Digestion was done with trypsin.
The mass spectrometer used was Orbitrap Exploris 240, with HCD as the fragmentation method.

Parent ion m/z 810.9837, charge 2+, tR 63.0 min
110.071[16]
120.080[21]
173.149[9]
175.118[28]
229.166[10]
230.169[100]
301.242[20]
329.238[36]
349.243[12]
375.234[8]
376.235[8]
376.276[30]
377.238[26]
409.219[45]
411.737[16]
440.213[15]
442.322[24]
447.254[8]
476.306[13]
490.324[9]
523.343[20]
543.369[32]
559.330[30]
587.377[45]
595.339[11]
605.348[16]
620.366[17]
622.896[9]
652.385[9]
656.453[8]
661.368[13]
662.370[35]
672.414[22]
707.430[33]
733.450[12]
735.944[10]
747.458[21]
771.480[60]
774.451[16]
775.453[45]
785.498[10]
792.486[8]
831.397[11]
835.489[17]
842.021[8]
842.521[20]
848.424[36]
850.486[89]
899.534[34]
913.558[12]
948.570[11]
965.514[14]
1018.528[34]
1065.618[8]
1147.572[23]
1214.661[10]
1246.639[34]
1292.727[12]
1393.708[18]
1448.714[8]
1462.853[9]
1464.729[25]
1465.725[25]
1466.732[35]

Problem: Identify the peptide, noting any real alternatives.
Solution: (tmt)-VLTIDPTEFK(tmt) (99%)

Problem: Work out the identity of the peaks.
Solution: {"120.08": "Imm-F", "230.17": "whole tag", "301.24": "a1", "329.24": "b1", "376.28": "y1", "442.32": "b2", "523.34": "y2", "543.37": "b3", "652.39": "y3", "656.45": "b4", "771.48": "b5", "850.49": "y5", "965.51": "y6", "1292.73": "y9"}

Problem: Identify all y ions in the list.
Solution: y1, y2, y3, y5, y6 and y9.